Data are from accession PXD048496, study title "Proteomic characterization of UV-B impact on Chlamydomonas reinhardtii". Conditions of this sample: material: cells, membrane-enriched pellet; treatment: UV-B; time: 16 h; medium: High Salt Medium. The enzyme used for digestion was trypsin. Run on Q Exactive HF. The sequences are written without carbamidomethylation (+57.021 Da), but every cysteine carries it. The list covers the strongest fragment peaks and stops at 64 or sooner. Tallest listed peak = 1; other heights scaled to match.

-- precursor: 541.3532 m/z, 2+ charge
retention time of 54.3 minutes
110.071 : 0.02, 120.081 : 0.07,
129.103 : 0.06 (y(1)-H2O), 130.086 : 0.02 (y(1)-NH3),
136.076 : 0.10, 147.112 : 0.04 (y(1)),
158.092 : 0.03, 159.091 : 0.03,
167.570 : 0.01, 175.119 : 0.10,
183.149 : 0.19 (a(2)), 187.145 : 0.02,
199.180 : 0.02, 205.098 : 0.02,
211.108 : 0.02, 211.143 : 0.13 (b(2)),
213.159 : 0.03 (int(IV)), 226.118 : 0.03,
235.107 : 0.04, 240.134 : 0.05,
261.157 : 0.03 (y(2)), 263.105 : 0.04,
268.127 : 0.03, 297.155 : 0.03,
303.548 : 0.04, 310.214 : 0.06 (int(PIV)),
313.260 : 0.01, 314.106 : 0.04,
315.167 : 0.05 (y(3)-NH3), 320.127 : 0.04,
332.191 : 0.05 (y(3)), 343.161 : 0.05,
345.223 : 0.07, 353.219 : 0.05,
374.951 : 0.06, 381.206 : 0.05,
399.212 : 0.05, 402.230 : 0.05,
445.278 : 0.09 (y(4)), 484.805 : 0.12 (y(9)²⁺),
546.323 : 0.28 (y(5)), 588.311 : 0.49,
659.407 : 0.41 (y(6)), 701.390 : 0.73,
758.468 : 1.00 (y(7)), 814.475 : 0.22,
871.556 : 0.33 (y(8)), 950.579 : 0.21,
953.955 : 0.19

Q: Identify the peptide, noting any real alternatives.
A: {"IPIVLTLANK": "confident, 99%"}